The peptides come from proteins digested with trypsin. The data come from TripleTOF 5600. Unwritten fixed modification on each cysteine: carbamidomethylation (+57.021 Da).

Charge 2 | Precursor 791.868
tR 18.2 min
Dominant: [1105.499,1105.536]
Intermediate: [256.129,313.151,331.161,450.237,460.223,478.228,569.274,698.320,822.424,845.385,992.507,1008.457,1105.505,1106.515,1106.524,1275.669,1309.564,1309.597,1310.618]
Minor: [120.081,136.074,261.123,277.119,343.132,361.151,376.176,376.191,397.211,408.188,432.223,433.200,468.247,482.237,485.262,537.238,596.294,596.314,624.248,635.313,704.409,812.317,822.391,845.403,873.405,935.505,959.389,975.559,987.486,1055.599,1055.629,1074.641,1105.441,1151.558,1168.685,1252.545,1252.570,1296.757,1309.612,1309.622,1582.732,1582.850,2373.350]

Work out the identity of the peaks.
120.081 Imm-F; 136.074 Imm-Y; 256.129 b3-H2O; 313.151 b4-H2O; 331.161 b4; 450.237 a5; 460.223 b5-H2O; 478.228 b5; 482.237 y4; 537.238 internal-PYFE; 569.274 y5; 698.320 y6; 845.385 y7; 1008.457 y8; 1105.505 y9; 1106.515 y9 13C; 1252.570 y10; 1309.597 y11; 1582.732 prec

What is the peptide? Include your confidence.
SSVGFPYFESMGFK, 99%

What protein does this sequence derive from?
Periplasmic dipeptide transport protein (dppA1, A0A2K4WQ25), residues 131 to 144 (other genes whose proteins hold it: 5).